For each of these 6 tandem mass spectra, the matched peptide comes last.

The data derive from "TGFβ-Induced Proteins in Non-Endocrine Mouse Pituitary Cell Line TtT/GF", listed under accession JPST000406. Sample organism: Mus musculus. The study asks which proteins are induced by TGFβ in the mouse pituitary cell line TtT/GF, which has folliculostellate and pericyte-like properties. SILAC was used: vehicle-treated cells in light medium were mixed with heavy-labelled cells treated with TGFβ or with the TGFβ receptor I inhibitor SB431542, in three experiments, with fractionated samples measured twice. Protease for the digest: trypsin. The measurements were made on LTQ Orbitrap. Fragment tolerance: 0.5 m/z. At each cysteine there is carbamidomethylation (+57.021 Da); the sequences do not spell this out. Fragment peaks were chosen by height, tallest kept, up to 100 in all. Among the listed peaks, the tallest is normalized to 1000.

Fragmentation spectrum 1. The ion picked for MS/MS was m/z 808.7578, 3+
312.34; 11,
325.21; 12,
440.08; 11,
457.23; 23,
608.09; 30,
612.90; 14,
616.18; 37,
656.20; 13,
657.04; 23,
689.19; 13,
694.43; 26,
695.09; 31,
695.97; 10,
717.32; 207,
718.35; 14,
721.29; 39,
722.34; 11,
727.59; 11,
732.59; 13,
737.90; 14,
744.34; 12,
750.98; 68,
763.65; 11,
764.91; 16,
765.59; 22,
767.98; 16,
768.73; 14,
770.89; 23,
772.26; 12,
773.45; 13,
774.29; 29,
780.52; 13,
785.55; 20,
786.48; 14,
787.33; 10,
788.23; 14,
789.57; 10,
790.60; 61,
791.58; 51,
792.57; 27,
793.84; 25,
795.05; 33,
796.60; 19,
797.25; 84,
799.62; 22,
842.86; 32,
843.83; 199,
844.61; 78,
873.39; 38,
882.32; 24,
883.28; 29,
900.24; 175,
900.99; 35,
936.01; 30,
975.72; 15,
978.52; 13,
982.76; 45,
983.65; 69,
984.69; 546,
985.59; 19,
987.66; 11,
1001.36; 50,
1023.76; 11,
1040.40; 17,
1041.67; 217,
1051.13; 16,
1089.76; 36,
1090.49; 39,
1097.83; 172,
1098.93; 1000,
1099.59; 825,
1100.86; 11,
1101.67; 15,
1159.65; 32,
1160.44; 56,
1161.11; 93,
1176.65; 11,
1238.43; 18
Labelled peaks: y12^2+ = 694.43 | y13^2+ +I = 750.98 | y15^2+ +AD = 843.83 | y16^2+ +I = 900.24 | y17^2+ +A = 936.01 | y18^2+ +P = 984.69 | y19^2+ +N = 1041.67 | y20^2+ +D = 1098.93 | b4 = 457.23 | b7-NH3 = 721.29 | b7-NH3 isotope = 722.34
Peptide call: NIDNPAIADIYTEHAHQVVVAK(+6.02) (confident, 99%)
Precursor error: -1.0 ppm; Explained intensity: 45%; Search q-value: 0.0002; Residues whose order the peaks leave open: N1-I2, A8-D9, Y11-K22

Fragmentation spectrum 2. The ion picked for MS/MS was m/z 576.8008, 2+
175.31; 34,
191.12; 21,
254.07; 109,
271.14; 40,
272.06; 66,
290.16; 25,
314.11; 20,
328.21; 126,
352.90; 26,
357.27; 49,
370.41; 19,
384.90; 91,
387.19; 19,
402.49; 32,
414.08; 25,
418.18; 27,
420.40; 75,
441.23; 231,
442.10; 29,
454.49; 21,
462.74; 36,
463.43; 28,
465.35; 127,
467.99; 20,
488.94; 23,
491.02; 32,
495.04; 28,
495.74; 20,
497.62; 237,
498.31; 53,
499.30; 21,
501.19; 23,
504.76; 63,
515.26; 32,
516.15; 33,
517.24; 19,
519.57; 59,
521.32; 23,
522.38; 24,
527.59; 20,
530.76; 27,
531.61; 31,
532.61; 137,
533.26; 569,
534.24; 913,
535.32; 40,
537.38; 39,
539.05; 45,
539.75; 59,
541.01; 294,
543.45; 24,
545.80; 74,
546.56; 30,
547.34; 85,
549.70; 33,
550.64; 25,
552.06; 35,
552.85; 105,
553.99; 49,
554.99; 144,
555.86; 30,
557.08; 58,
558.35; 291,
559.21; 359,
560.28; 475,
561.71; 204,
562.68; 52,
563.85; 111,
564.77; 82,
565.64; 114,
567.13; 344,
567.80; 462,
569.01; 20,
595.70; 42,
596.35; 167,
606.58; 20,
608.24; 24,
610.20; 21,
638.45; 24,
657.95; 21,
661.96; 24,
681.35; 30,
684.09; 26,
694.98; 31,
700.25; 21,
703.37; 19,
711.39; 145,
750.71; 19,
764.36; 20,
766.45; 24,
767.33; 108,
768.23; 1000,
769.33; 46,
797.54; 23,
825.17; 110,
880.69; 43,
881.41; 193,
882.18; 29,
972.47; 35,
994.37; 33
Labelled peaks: y2 +FR(+6.02) = 328.21 | y3 +H = 465.35 | y4 +M = 596.35 | y5 +D = 711.39 | y6 +G = 768.23 | y6^2+ = 384.90 | y7 +L = 881.41 | y7^2+ = 441.23 | b9 = 972.47 | b3-H2O = 254.07 | a4 = 357.27 | parent-H2O^2+ = 567.80 | y6 isotope = 769.33
Peptide call: ASLLGDMHFR(+6.02) (confident, 99%)
Precursor error: +1.5 ppm; Explained intensity: 29%; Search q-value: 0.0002; Residues whose order the peaks leave open: A1-L3

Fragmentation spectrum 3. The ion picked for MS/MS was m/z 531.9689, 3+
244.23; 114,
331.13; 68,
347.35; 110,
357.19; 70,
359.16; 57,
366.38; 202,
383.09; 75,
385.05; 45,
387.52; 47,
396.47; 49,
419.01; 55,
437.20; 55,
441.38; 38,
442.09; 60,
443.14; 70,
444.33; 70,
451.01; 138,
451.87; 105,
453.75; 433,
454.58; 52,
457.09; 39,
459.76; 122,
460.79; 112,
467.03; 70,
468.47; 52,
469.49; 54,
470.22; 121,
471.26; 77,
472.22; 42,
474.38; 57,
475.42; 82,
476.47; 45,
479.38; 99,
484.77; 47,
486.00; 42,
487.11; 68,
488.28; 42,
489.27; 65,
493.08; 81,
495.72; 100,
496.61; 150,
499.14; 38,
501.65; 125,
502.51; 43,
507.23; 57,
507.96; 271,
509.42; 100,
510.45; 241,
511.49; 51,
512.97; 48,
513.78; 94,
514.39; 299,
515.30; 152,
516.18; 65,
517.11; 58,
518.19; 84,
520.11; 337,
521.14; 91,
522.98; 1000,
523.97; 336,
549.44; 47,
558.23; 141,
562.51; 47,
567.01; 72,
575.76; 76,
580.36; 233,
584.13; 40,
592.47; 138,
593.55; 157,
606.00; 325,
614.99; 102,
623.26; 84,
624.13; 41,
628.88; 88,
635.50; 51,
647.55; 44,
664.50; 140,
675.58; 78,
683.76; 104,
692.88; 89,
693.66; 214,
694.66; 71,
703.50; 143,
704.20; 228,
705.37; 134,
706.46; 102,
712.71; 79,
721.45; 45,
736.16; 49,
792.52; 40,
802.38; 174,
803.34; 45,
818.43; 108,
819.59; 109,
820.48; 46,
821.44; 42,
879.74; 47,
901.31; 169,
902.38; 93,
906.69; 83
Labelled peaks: y3 +VNK(+6.02) = 366.38 | y4 +L = 479.38 | y5 +T = 580.36 | y6 +L = 693.66 | y6^2+ = 347.35 | y7 +V = 792.52 | b3 +VAC = 331.13 | b7 = 802.38 | b8 +V = 901.31 | b9^2+ +L = 507.96 | b10^2+ +T = 558.23 | b11^2+ +L = 614.99 | b12^2+ +V = 664.50 | b11-H2O^2+ = 606.00 | y6 isotope = 694.66 | b7 isotope = 803.34 | b8 isotope = 902.38
Peptide call: VACITEQVLTLVNK(+6.02) (confident, 99%)
Precursor error: -3.4 ppm; Explained intensity: 23%; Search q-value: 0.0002; Residues whose order the peaks leave open: V1-C3, I4-Q7, N13-K14

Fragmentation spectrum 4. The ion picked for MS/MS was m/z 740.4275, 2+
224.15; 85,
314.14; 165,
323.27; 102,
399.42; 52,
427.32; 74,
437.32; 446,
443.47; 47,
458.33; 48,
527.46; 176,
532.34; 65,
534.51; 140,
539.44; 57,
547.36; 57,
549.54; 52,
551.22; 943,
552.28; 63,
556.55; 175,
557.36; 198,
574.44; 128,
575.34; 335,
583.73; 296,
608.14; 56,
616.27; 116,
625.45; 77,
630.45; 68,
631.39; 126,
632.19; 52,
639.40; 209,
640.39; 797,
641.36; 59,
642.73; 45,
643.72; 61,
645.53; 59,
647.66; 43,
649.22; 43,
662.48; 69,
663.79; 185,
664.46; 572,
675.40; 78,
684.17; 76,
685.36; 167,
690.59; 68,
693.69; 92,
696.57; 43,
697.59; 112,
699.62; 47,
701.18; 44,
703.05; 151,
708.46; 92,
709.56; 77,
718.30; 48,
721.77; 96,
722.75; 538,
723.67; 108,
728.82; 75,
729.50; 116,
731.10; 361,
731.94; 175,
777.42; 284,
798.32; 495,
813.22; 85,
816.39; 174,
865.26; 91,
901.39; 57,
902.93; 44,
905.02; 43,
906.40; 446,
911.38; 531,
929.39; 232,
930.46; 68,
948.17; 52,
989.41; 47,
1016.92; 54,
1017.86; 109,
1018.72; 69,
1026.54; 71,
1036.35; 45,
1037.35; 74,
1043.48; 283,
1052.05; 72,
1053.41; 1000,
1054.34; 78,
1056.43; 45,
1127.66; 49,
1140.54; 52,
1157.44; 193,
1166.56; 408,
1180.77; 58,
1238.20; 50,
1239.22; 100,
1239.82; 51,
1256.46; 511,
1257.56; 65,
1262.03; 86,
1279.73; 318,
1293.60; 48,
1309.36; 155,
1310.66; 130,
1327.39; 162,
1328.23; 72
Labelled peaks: y2 +AK(+6.02) = 224.15 | y3 +V = 323.27 | y4 +N = 437.32 | y5 +N = 551.22 | y6 +I = 664.46 | y7 +L = 777.42 | y8 +E = 906.40 | y9 +M(+15.99) = 1053.41 | y9^2+ = 527.46 | y10 +I = 1166.56 | y10^2+ = 583.73 | y11 +L = 1279.73 | y11^2+ = 640.39 | b3 +TVL = 314.14 | b4 +I = 427.32 | b5 +M(+15.99) = 574.44 | b6 +E = 703.05 | b7 +L = 816.39 | b8 +I = 929.39 | b9 +N = 1043.48 | b10 +N = 1157.44 | b11 +V = 1256.46 | b12 +A = 1327.39 | y9-NH3 = 1036.35 | y11-H2O^2+ = 631.39 | b6-H2O = 685.36 | b7-H2O = 798.32 | b8-H2O = 911.38 | b9-NH3 = 1026.54 | b10-NH3 = 1140.54 | b12-NH3 = 1310.66 | parent-H2O^2+ = 731.10 | y5 isotope = 552.28 | b8 isotope = 930.46 | y9 isotope = 1054.34 | b11 isotope = 1257.56 | b12 isotope = 1328.23
Peptide call: TVLIM(+15.99)ELINNVAK(+6.02) (confident, 99%)
Precursor error: -4.7 ppm; Explained intensity: 64%; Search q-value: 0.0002; Residues whose order the peaks leave open: T1-V2

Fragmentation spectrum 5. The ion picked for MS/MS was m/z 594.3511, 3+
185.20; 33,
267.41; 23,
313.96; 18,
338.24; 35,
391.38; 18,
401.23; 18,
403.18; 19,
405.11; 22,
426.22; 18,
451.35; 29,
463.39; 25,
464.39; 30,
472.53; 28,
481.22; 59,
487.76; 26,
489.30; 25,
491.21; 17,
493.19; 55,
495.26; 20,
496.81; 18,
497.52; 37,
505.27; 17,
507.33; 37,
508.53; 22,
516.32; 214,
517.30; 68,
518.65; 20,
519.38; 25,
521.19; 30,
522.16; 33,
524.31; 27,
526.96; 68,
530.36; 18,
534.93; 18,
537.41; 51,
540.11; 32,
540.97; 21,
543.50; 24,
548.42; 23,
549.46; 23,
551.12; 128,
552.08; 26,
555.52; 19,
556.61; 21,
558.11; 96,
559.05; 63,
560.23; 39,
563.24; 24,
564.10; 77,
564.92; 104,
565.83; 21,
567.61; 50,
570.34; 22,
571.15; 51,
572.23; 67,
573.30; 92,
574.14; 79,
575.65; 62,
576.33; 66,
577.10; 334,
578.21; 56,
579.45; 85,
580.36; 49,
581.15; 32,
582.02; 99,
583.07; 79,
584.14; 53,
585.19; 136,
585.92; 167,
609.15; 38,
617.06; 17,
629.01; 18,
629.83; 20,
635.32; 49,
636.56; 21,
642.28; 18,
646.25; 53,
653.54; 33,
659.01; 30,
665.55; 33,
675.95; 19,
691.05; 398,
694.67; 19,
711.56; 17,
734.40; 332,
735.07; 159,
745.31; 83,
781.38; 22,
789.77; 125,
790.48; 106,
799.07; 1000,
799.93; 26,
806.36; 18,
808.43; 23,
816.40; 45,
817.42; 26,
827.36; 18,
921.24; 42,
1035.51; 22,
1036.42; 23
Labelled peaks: y4 = 338.24 | y5 +L = 451.35 | y13^2+ = 691.05 | y14^2+ +S = 734.40 | y15^2+ +E = 799.07 | b2 +AL = 185.20 | b10-H2O^2+ or y16-H2O^3+ = 564.92
Peptide call: ALESPER(+6.02)PFLAILGGAK(+6.02) (confident, 99%)
Precursor error: +1.6 ppm; Explained intensity: 30%; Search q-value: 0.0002; Residues whose order the peaks leave open: A1-L2, P5-I12, G14-K17

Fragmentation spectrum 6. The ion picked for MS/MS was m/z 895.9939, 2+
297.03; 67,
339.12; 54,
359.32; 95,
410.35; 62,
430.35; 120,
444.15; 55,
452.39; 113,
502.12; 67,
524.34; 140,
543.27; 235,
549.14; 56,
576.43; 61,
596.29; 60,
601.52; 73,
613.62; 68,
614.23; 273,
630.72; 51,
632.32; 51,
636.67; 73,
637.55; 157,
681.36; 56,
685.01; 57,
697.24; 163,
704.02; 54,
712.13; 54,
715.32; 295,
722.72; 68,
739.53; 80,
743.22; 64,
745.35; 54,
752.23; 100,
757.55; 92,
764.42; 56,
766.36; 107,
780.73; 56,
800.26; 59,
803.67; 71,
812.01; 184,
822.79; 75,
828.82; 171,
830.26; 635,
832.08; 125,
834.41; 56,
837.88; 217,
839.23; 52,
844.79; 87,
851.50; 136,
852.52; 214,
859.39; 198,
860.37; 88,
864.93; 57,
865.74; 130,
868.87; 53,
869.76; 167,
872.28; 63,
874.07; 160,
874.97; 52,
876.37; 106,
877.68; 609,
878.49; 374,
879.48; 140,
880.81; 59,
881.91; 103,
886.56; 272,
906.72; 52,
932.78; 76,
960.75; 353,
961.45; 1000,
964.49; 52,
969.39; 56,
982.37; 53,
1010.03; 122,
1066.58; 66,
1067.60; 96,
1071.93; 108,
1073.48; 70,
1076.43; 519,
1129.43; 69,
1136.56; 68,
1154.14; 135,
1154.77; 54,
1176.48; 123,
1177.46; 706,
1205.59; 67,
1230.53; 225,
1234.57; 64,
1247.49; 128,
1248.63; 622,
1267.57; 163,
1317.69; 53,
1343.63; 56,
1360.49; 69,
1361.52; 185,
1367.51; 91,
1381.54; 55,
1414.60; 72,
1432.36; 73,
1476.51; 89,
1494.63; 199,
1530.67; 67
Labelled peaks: y3 +SGK(+6.02) = 297.03 | y4 +L = 410.35 | y5 +N = 524.34 | y9 = 961.45 | y10 +D = 1076.43 | y11 +T = 1177.46 | y12 +A = 1248.63 | y13 +L = 1361.52 | y13^2+ = 681.36 | y15^2+ +VA = 766.36 | b3 +CVV = 359.32 | b4 +A = 430.35 | b5 +L = 543.27 | b6 +A = 614.23 | b7 +T = 715.32 | b8 +D = 830.26 | b12 = 1267.57 | b13 +N = 1381.54 | b14 +L = 1494.63 | y12-H2O = 1230.53 | y13-H2O = 1343.63 | y14-H2O = 1414.60 | y15-H2O^2+ = 757.55 | b6-H2O = 596.29 | b7-H2O = 697.24 | b11-H2O = 1136.56
Peptide call: CVVALATDPNILNLSGK(+6.02) (confident, 99%)
Precursor error: +1.6 ppm; Explained intensity: 45%; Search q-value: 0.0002; Residues whose order the peaks leave open: C1-V2, P9-L12, S15-K17